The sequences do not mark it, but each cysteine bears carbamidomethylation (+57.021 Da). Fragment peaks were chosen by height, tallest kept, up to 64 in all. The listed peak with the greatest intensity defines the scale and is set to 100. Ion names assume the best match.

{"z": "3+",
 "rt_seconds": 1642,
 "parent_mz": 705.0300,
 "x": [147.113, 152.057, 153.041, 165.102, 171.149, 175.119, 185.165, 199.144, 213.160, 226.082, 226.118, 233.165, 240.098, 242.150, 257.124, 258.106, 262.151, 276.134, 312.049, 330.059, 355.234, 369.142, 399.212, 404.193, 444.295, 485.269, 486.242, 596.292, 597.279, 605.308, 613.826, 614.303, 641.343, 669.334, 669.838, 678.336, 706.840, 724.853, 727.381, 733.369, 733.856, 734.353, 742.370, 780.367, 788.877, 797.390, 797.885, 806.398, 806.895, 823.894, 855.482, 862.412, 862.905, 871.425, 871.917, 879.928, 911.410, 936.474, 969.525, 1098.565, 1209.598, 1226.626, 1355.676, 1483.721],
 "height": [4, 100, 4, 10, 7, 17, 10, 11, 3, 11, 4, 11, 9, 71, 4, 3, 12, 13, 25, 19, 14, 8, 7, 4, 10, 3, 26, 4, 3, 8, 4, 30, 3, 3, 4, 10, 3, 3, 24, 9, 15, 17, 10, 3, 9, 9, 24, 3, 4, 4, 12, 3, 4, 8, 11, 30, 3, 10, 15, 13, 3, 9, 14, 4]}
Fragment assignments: 175.119: y1 +R; 262.151: y2 +S; 399.212: y3 +H; 486.242: y4 +S; 614.303: y5 +Q; 727.381: y6 +I; 855.482: y7 +K; 969.525: y8 +N; 485.269: y8(2+); 1098.565: y9 +E; 1226.626: y10 +Q; 613.826: y10(2+); 1355.676: y11 +E; 678.336: y11(2+); 1483.721: y12 +Q; 742.370: y12(2+); 806.398: y13(2+) +Q; 879.928: y14(2+) +F; 936.474: y15(2+) +I; 242.150: b2 +(carb)-VV; 355.234: b3 +I; 596.292: y5-H2O; 597.279: y5-NH3; 1209.598: y10-NH3; 605.308: y10-NH3(2+); 669.334: y11-H2O(2+); 733.369: y12-H2O(2+); 733.856: y12-NH3(2+); 797.390: y13-H2O(2+); 797.885: y13-NH3(2+); 871.425: y14-NH3(2+); 185.165: int(VI-CO); 213.160: int(VI); 257.124: int(QQ); 276.134: int(FQ); 404.193: int(FQQ); 669.838: y11-H2O(2+) iso1; 734.353: y12-NH3(2+) iso1; 806.895: y13(2+) iso1
Leading candidate: (carb)-VVIFQQEQENKIQSHSR (confidence 99%)
PTMs: carbamylation on the N-terminus
Chemical formula: C90H145N29O30
Calculated mass: 2112.0712 Da
Matched intensity: 63%
Bonds covered: 15 of 16
Protein match: Serine/threonine-protein phosphatase 2A 55 kDa regulatory subunit B alpha isoform (PPP2R2A, P63151)
Position in protein: 52-68
Organism: Homo sapiens
Precursor neutral mass: 2112.068 Da

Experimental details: Taxon: Homo sapiens. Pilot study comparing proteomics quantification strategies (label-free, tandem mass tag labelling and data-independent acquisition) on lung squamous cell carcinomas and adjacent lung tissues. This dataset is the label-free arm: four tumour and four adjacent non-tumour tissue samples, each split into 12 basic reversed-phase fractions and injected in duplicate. Protein cleavage by trypsin. Fragmentation was carried out by HCD.